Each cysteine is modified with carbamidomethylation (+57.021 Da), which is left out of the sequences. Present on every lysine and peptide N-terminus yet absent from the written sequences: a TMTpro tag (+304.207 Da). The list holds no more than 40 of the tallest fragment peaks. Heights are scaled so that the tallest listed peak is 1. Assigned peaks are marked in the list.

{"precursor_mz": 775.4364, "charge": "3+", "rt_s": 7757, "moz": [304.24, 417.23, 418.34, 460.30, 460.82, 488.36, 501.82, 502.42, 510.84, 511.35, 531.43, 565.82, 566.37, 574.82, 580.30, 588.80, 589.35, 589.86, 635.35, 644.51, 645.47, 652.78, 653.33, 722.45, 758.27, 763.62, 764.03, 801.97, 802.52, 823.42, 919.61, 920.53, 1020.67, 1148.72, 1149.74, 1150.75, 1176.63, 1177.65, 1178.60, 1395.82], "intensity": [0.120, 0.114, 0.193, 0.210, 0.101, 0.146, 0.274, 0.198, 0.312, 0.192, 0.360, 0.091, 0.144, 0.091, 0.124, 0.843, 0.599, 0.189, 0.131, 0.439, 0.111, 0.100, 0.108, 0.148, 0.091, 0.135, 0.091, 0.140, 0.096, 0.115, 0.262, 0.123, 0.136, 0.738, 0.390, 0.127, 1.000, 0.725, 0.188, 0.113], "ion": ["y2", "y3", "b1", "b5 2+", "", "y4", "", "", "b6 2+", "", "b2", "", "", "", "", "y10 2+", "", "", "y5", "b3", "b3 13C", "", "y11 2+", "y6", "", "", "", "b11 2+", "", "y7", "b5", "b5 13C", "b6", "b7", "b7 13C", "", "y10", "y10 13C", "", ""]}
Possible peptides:
* LLLQFTQPQQTSFALER (confidence 0.99)
Modified residues: only the fixed ones
Calculated monoisotopic mass: 2323.2861 Da
Precursor error: +0.6 ppm
Intensity explained: 70%
Bond coverage: 12 of 16
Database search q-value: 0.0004
Residues whose order the peaks leave open: Q4-F5, P8-Q10, E16-R17

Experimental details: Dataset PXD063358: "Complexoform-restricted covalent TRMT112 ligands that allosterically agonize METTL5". The sample under study is from Homo sapiens. Sample details: strain: Ramos; material: cells; extract: streptavidin enrichment of probe-labelled proteins (protein-directed ABPP); method: TMT multiplex, MS3, Orbitrap; multiplexed conditions: DMSO or competitors FWG-1A, FWG-1B, FWG-2A, FWG-2B (50 µM, 3 h) followed by alkyne probes FWG-3A, FWG-3B, FWG-4A, FWG-4B (10 µM, 1 h); fraction: 01. Peptides were generated by digestion with trypsin. The method of fragmentation was CID. Fragment tolerance: 0.5 m/z.